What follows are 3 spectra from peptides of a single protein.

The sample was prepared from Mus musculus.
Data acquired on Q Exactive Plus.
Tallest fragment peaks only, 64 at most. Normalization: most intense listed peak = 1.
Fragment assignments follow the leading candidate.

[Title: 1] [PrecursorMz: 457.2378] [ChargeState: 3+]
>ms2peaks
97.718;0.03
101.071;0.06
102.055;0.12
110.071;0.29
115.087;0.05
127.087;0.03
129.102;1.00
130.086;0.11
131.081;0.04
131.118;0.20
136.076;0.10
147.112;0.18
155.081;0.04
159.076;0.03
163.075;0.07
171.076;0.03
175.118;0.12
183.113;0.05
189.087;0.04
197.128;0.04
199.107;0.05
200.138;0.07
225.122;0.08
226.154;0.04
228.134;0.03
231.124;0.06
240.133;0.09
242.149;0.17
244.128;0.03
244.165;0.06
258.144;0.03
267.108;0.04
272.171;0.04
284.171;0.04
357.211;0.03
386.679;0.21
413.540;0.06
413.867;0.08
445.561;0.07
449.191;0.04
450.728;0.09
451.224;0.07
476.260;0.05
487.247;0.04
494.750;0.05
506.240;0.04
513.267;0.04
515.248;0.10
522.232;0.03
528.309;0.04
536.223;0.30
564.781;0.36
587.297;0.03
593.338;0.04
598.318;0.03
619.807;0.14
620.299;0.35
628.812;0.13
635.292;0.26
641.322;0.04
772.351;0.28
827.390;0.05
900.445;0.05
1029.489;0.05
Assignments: y1+ = 175.118; y3+ = 449.191; y4+ = 536.223; y5+ = 635.292; y6+ = 772.351; y6++ = 386.679; y7+ = 900.445; y7++ = 450.728; y8+ = 1029.489; y8++ = 515.248; y9++ = 564.781; y10++ = 628.812; b2+ = 242.149; y8-H2O++ = 506.240; y10-H2O++ = 619.807; y10-NH3++ = 620.299; b2-NH3+ = 225.122; internal-QV-CO = 200.138; internal-QV = 228.134; internal-EK-H2O = 240.133; internal-EK = 258.144; internal-VEK = 357.211; immonium Q = 101.071; immonium E = 102.055; immonium H = 110.071; y7++ isotope = 451.224
Sequence: IQVEKHVSNC(cam)R
Match confidence: 99%

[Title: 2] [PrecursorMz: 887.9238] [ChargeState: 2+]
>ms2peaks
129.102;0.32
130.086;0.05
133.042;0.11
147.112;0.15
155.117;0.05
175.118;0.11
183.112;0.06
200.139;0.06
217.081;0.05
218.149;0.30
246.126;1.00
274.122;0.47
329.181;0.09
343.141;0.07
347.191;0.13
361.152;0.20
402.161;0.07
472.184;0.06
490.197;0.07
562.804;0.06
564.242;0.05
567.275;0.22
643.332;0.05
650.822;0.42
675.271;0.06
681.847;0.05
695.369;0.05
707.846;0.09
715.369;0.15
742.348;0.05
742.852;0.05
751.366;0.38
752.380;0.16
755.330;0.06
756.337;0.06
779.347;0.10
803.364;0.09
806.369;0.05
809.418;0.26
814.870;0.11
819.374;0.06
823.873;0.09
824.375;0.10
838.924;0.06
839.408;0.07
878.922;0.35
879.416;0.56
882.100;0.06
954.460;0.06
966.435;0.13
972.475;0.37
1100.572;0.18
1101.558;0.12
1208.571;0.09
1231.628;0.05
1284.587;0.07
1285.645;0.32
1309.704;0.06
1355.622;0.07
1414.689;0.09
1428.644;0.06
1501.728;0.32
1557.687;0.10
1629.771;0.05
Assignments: y1+ = 147.112; y2+ = 218.149; y3+ = 347.191; y5+ = 567.275; y6+ = 695.369; y7+ = 752.380; y8+ = 809.418; y9+ = 972.475; y10+ = 1100.572; y12+ = 1285.645; y12++ = 643.332; y13+ = 1414.689; y13++ = 707.846; y14+ = 1501.728; y14++ = 751.366; b2+ = 274.122; b3+ = 361.152; b4+ = 490.197; b6+ = 675.271; b7+ = 803.364; b8+ = 966.435; b11+ = 1208.571; b13+ = 1428.644; b14+ = 1557.687; b14++ = 779.347; b15++ = 814.870; y1-H2O+ = 129.102; y1-NH3+ = 130.086; y2-H2O+ = 200.139; y3-H2O+ = 329.181; y9-H2O+ = 954.460; y14-H2O++ = 742.348; y14-NH3++ = 742.852; b3-H2O+ = 343.141; b4-H2O+ = 472.184; b15-NH3++ = 806.369; a1+ = 133.042; a2+ = 246.126; prec-H2O++ = 878.922; prec-NH3++ = 879.416; internal-SE = 217.081; internal-SEGQ = 402.161; y10+ isotope = 1101.558
Sequence: C(cam)ISEGQKYGGKGYEAK
Match confidence: 99%

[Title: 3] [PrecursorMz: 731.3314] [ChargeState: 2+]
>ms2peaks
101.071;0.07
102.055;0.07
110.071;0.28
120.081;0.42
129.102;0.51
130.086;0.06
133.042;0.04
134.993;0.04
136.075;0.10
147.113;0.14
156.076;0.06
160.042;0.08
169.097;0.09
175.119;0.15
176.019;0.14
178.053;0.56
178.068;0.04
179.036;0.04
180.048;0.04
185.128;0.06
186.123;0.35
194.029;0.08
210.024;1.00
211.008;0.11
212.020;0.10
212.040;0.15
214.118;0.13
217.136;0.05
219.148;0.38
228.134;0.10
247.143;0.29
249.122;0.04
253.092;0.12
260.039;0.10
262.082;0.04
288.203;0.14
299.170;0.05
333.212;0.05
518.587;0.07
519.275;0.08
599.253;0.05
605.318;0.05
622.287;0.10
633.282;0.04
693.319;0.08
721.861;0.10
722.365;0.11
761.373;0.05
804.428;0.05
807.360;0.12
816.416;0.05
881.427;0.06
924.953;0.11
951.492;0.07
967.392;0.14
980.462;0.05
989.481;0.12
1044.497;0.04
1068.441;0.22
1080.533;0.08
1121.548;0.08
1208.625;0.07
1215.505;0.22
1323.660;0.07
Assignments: y1+ = 147.113; y3+ = 333.212; y5+ = 519.275; y6+ = 622.287; y7+ = 693.319; y8+ = 807.360; y9+ = 967.392; y10+ = 1068.441; y11+ = 1215.505; b2+ = 247.143; y1-H2O+ = 129.102; y1-NH3+ = 130.086; y11-H2O++ = 599.253; a2+ = 219.148; immonium E = 102.055; immonium F = 120.081; immonium C(cam) = 133.042
Sequence: VFFTC(cam)NACGESVK
Match confidence: 99%

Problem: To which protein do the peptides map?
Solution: Cell growth-regulating nucleolar protein (Lyar, Q08288).

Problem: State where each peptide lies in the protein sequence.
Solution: VFFTCNACGESVK (2-14), IQVEKHVSNCR (16-26), CISEGQKYGGKGYEAK (51-66).

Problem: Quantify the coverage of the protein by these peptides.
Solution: Residues covered: 40; residues in the protein: 388; coverage: 10%.